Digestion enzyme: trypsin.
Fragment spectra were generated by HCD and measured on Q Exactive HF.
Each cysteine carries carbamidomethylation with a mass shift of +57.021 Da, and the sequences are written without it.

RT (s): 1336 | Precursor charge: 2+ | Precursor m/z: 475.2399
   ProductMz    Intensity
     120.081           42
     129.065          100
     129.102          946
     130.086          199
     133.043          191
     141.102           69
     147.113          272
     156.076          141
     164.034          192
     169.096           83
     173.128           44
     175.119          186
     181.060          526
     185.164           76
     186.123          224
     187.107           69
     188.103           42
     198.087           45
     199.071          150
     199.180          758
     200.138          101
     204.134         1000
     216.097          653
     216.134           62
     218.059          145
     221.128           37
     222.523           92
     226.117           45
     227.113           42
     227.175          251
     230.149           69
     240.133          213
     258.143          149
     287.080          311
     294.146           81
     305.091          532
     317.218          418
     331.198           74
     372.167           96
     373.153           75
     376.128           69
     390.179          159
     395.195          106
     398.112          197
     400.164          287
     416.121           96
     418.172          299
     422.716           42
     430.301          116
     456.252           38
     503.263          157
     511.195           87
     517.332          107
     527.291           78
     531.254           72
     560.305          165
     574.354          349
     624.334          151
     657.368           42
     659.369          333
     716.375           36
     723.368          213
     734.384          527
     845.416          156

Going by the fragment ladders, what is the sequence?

Precursor m/z = 475.2399, charge = 2+, neutral mass = 948.465 Da.

With water plus a proton (19.018) as the starting point, the y ladder from the C-terminus reads:
y1 147.113: +128.095 = K
y2 204.134: +57.021 = G
y3 317.218: +113.084 = L/I
y4 430.301: +113.083 = L/I
y5 517.332: +87.031 = S
y6 574.354: +57.022 = G
y7 734.384: +160.030 = C(+57.02)
Remaining mass between the last y ion and MH+: 215.09 = tentatively N + T, or Q + S, order unknown

The b ladder begins at 1.007 (a proton) and is read from the N-terminus:
b2 216.097: +215.090 = tentatively N + T, or Q + S, order unknown
b3 376.128: +160.031 = C(+57.02)

These singly charged ions give only part of the sequence: {215.090}CGSLLGK. Any L could be I.

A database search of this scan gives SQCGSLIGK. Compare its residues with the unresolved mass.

215.090 Da is SQ, whose residues add up to 215.091.
The peptide's calculated mass is 948.470 Da.

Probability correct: 0.99
Fragment matches:
147.113	y1
204.134	y2
317.218	y3
430.301	y4
517.332	y5
574.354	y6
734.384	y7
216.097	b2
376.128	b3
129.102	y1-H2O
130.086	y1-NH3
186.123	y2-H2O
187.107	y2-NH3
716.375	y7-H2O
845.416	y8-NH3
422.716	y8-H2O++
198.087	b2-H2O
199.071	b2-NH3
416.121	b4-NH3
188.103	a2
240.133	internal GSL-H2O
258.143	internal GSL
287.080	internal CGS-H2O
305.091	internal CGS
418.172	internal CGSL
133.043	immonium C(cam)